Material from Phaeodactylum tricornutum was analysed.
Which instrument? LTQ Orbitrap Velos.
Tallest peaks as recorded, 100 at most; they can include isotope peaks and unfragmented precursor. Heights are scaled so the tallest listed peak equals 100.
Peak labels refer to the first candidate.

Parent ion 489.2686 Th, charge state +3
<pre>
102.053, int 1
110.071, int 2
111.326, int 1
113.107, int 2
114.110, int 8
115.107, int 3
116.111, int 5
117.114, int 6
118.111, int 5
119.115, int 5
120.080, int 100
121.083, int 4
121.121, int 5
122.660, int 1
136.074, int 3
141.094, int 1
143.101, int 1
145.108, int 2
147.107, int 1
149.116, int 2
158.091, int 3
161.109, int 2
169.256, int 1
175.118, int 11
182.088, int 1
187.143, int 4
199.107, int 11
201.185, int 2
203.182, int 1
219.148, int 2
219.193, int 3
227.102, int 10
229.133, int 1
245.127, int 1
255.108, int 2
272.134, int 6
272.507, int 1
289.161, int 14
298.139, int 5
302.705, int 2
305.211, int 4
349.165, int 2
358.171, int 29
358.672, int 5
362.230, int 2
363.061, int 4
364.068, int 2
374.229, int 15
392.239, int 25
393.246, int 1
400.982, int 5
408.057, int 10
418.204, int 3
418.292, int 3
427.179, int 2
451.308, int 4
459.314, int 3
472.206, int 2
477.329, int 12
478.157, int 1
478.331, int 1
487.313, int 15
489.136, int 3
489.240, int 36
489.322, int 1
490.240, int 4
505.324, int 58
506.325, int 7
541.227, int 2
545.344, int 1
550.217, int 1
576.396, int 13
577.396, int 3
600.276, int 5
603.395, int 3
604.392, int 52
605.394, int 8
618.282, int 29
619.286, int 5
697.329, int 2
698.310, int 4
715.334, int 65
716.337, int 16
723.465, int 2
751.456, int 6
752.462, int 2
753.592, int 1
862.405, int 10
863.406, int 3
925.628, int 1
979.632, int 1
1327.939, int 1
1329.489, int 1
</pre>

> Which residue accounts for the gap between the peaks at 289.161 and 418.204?
The separation is 129.043, consistent with glutamate (E) at residue mass 129.043.

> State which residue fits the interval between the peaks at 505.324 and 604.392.
Delta = 99.068; match: valine (V) (residue mass 99.068).

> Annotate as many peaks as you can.
175.118 is y1 | 289.161 is y2 | 418.204 is y3 | 245.127 is y4++ | 618.282 is y5 | 715.334 is y6 | 358.171 is y6++ | 862.405 is y7 | 392.239 is b1 | 505.324 is b2 | 604.392 is b3 | 751.456 is b4 | 158.091 is y1-NH3 | 272.134 is y2-NH3 | 472.206 is y4-NH3 | 600.276 is y5-H2O | 697.329 is y6-H2O | 698.310 is y6-NH3 | 349.165 is y6-H2O++ | 487.313 is b2-H2O | 477.329 is a2 | 576.396 is a3 | 723.465 is a4 | 199.107 is internal-PE-CO | 227.102 is internal-PE | 298.139 is internal-PEA | 427.179 is internal-PEAE | 541.227 is internal-PEAEN | 102.053 is immonium E | 305.211 is tag ion | 113.107 is reporter ion | 114.110 is reporter ion | 115.107 is reporter ion | 116.111 is reporter ion | 117.114 is reporter ion | 118.111 is reporter ion | 119.115 is reporter ion | 121.121 is reporter ion | 358.672 is y6++ M+1 | 393.246 is b1 M+1 | 478.331 is a2 M+1 | 506.325 is b2 M+1 | 577.396 is a3 M+1 | 605.394 is b3 M+1 | 619.286 is y5 M+1 | 716.337 is y6 M+1 | 752.462 is b4 M+1 | 863.406 is y7 M+1

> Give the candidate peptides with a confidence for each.
[iTRAQ8plex]-SLVFPEAENR
Estimated probability: 0.99

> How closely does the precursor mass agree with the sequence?
Compared with the calculated m/z (489.2699), the error amounts to -2.7 ppm.

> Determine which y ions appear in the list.
y1, y2, y3, y4, y5, y6 and y7.

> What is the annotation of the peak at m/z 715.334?
m/z 715.334, ion y6, the last 6 residues (PEAENR), charge 1+.